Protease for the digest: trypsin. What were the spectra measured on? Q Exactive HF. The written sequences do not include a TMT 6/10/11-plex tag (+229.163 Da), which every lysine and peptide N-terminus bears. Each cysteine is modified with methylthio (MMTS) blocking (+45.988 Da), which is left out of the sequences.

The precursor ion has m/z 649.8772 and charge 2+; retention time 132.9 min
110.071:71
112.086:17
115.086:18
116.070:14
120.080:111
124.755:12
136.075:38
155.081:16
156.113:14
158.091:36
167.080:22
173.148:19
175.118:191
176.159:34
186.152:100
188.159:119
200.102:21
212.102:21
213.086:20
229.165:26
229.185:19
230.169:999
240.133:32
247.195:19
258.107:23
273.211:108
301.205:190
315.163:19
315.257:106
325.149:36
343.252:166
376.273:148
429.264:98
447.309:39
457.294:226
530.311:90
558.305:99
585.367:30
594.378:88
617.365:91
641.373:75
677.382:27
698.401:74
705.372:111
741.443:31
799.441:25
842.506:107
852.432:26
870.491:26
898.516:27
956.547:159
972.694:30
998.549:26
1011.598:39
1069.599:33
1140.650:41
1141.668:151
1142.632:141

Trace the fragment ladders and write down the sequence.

Precursor: m/z 649.8772; charge: 2+; neutral mass: 1297.740 Da.

Series: y; read from: C-terminus; start: water plus a proton (19.018):
y1 376.273: +357.255 = K(+229.16)
y2 447.309: +71.036 = A
y3 594.378: +147.069 = F
y4 741.443: +147.065 = F
y5 870.491: +129.048 = E
y6 998.549: +128.058 = Q
MH+ exceeds the last y ion by 300.20, corresponding to A with the terminal +229.16

b ions, from the N-terminus, starting at a proton (1.007):
b1 301.205: +300.198 = A with the terminal +229.16
b2 429.264: +128.059 = Q
b3 558.305: +129.041 = E
b4 705.372: +147.067 = F
b5 852.432: +147.060 = F
From the final b ion to the full peptide (MH+, water subtracted): 428.30 = a gap that may be A + K(+229.16) (this step gives no order)

The matched sequence, AQEFFAK, has a theoretical mass of 1297.744 Da.

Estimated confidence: 99%
Identified fragments: Imm-F (120.080), cleaved tag (230.169), a1 (273.211), b1 (301.205), y1 (376.273), b2 (429.264), y2 (447.309), a3 (530.311), b3 (558.305), y3 (594.378), a4 (677.382), b4 (705.372), y4 (741.443), b5 (852.432), y5 (870.491), y6 (998.549)